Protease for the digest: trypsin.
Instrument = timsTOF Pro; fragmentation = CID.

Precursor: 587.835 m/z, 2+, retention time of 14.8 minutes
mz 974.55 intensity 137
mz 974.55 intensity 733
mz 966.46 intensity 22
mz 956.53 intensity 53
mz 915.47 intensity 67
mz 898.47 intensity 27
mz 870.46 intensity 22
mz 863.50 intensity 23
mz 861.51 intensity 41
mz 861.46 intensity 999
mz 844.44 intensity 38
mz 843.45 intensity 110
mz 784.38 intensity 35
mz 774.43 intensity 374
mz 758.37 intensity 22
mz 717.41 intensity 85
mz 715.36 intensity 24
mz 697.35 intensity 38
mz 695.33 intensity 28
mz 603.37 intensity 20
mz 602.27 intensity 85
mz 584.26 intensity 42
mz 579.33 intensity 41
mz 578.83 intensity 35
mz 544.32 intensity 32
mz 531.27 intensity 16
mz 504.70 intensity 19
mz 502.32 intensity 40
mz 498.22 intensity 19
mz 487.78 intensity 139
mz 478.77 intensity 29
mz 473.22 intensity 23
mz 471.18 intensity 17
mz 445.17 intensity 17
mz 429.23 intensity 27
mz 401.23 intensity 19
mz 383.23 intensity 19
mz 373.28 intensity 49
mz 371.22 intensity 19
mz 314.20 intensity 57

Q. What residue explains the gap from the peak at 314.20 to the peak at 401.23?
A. gap=87.03; residue=serine (S); residue mass=87.03

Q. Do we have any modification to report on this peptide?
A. No, there is none to report.

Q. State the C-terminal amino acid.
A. Leucine or isoleucine [L/I].

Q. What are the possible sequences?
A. SLLSGNTELKI, firm

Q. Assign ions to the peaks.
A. 314.20 b3+; 373.28 y3+; 383.23 b4-H2O+; 401.23 b4+; 478.77 y9-H2O++; 487.78 y9++; 502.32 y4+; 544.32 y10++; 578.83 p-H2O++; 579.33 p-NH3++; 603.37 y5+; 717.41 y6+; 774.43 y7+; 784.38 b8-H2O+; 843.45 y8-H2O+; 844.44 y8-NH3+; 861.46 y8+; 915.47 b9+; 956.53 y9-H2O+; 974.55 y9+

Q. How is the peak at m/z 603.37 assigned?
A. For m/z 603.37, the assignment is y5+: the last 5 residues (TELKI), charge 1+.